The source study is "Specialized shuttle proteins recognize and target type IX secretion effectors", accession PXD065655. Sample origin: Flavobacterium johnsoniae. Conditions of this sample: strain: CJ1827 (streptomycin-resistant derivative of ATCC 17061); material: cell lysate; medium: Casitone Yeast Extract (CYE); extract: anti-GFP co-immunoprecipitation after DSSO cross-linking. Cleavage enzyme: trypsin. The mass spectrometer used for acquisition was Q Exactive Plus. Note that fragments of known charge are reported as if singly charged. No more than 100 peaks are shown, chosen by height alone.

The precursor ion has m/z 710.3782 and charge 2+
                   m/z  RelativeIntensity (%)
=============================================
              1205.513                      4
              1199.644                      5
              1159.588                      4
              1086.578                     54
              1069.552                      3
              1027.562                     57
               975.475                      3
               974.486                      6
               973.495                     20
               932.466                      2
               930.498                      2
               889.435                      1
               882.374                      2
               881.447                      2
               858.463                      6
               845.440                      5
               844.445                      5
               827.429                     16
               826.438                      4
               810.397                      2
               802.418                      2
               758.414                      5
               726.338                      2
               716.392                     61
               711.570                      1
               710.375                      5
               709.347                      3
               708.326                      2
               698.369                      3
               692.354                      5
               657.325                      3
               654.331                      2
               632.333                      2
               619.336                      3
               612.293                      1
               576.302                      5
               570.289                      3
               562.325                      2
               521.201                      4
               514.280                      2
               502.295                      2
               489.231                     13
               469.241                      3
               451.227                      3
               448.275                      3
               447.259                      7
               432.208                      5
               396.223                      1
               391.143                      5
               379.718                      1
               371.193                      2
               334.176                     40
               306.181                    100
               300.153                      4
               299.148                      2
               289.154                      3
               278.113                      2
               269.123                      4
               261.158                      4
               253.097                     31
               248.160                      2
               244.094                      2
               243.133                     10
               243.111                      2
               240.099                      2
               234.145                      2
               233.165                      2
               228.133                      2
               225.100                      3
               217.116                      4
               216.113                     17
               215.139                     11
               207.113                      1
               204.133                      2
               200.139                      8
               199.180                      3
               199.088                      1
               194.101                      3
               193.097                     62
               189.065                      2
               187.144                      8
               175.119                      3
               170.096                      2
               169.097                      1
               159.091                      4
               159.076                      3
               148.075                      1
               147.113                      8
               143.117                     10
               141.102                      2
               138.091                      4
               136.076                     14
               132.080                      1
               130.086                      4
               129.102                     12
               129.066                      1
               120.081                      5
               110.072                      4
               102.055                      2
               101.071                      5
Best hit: [Carbamidomethyl]-YLIEQPGNSITK
How sure: 70%
Lower-ranked matches: other (prob. 30%)
Neutral mass: 1418.742 Da
Explained peaks: immonium Q (101.071) | immonium E (102.055) | y1-18 (129.102) | y1-17 (130.086) | immonium Y (136.076) | y1 (147.113) | IT-28 internal (187.144) | a1 (193.097) | a1 13C (194.101) | IT internal (215.139) | IE internal (243.133) | y2 (248.160) | PGN internal (269.123) | a2 (306.181) | b2 (334.176) | IEQ internal (371.193) | b3 (447.259) | y4 (448.275) | PGNSI internal (469.241) | y5 (562.325) | PGNSIT internal (570.289) | b4 (576.302) | y6 (619.336) | prec^2 (710.375) | y7 (716.392) | y8-18 (826.438) | y8-17 (827.429) | y8 (844.445) | y9 (973.495) | y10-17 (1069.552) | y10 (1086.578)